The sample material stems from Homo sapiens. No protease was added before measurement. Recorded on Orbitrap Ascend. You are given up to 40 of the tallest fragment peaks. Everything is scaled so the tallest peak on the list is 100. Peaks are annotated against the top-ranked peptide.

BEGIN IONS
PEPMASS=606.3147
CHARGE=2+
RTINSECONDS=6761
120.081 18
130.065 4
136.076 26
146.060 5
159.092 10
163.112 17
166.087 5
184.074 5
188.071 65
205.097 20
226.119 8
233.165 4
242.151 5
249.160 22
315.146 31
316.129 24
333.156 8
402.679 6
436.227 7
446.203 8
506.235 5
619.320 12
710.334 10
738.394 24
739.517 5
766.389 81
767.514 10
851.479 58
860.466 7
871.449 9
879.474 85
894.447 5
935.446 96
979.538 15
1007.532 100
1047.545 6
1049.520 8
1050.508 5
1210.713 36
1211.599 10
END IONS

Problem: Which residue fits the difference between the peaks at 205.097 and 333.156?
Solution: Difference 128.059, in line with glutamine (Q) (residue mass 128.059).

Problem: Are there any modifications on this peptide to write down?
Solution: No, nothing to report.

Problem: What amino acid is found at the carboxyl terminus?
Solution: Tryptophan [W].

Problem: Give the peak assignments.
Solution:
ion	m/z
y1+ +W	205.097
y2+ +Q	333.156
b4+	506.235
b5+ +L	619.320
b6+ +F	766.389
b7+ +I	879.474
b8+ +Q	1007.532
y2-H2O+	315.146
y2-NH3+	316.129
a6+	738.394
a7+	851.479
a8+	979.538
int(IQ)	242.151
imm F	120.081
imm W	159.092

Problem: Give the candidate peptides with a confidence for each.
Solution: FSRDLFIQW
Conf.: almost certain

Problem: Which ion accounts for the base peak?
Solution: The m/z 1007.532 peak is b8+, meaning the first 8 residues (FSRDLFIQ), charge 1+.

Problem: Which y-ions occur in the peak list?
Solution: y1 and y2.